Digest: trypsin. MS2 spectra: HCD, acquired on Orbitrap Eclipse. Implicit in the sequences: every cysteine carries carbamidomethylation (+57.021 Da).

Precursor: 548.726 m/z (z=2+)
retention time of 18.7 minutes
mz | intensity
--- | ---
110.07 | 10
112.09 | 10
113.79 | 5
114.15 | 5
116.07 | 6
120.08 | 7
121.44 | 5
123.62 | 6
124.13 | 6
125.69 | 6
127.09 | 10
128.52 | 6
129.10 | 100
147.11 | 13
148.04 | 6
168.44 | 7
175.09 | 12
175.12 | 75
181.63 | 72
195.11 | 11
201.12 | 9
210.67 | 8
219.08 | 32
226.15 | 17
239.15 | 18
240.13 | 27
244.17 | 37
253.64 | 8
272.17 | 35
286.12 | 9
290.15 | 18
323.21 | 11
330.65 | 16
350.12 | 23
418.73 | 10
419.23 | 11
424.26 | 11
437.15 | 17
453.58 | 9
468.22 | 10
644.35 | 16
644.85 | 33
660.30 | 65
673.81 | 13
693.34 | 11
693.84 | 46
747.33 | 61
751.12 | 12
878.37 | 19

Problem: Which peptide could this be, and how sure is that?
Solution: M(+15.99)AMSPASDDR
Match confidence: very high, 99%

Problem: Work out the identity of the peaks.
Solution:
- 175.12: y1
- 290.15: y2
- 660.30: y6
- 330.65: y6++
- 747.33: y7
- 878.37: y8
- 219.08: b2
- 350.12: b3
- 437.15: b4
- 286.12: b3-CH4SO
- 112.09: immonium R-NH3

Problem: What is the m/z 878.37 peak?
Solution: The peak at m/z 878.37 is y8: the last 8 residues (MSPASDDR), charge 1+.

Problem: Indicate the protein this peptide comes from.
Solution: Glypican-1 (I79_005296, G3H4T5), residues 628 to 637 (shared; other genes: 1).

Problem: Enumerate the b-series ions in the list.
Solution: b2, b3 and b4.

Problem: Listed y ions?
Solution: y1, y2, y6, y7 and y8.